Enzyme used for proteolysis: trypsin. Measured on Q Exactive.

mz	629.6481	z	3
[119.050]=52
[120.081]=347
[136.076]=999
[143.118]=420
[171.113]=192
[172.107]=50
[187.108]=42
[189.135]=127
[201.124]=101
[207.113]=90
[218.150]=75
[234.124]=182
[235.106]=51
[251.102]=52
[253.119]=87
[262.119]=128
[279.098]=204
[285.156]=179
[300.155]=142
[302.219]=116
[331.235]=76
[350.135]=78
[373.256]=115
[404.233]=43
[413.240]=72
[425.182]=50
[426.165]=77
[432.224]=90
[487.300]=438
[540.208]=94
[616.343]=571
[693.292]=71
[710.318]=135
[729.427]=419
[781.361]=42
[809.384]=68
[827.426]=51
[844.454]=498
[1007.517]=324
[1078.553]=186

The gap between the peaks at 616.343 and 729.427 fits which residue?
The separation is 113.084, consistent with leucine or isoleucine (L/I) at residue mass 113.084.

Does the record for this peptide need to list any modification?
Yes: methylation on R16.

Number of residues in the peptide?
Number of residues: 16.

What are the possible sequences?
  AVNFYDVAYDLENALR[Methyl]	high, 90%

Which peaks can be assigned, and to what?
imm(Y) at 136.076, y5 at 616.343, y7 at 844.454, y4 at 487.300, a2 at 143.118, y6 at 729.427, imm(F) at 120.081, y8 at 1007.517, YD internal at 279.098, b2 at 171.113, y9 at 1078.553, NF-CO internal at 234.124, b3 at 285.156, b6 at 710.318, NF internal at 262.119, y1 at 189.135, y2 at 302.219, y3 at 373.256, NFYD internal at 540.208, b4 at 432.224, AY-CO internal at 207.113, AYD internal at 350.135, FYD internal at 426.165, b6-NH3 at 693.292, b7 at 809.384, YD-CO internal at 251.102, y7-NH3 at 827.426, AY internal at 235.106, y1-NH3 at 172.107, NFY internal at 425.182